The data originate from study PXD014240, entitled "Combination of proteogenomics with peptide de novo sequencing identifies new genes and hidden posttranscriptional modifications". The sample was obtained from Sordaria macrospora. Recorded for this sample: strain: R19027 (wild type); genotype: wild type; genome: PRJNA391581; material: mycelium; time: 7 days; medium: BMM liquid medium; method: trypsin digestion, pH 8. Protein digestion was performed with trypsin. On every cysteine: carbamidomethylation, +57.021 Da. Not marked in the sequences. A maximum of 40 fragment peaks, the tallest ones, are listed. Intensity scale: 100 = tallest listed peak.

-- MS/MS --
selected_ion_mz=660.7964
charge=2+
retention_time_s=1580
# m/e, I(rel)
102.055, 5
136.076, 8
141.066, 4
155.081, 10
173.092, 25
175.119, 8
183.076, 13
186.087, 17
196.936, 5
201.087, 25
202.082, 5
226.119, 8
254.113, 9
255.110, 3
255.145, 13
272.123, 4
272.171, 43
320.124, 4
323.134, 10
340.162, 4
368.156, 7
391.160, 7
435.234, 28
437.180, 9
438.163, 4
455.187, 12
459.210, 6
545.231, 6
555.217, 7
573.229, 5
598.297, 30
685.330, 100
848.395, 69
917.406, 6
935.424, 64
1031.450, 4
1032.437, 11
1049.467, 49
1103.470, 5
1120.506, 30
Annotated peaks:
y1: 175.119
y2: 272.171
y3: 435.234
y4: 598.297
y5: 685.330
y6: 848.395
y7: 935.424
y8: 1049.467
y9: 1120.506
b2: 201.087
b3: 272.123
y2-NH3: 255.145
y7-H2O: 917.406
y7-H2O^2+: 459.210
y8-H2O: 1031.450
y8-NH3: 1032.437
y9-NH3: 1103.470
b2-H2O: 183.076
b3-H2O: 254.113
b4-H2O: 368.156
b5-H2O: 455.187
a1: 102.055
a2: 173.092
int AN: 186.087
int NS: 202.082
imm. Y: 136.076
Ranking:
* EAANSYSYYPR (prob. 0.99)
Mods: none | Formula: C59H81N15O20 | Precursor mass error: +0.0 ppm | Cleavages seen: 9 of 10 | Taxon: Sordaria macrospora | Neutral mass: 1319.578 Da | Order not fixed by the main ion series: E1-A2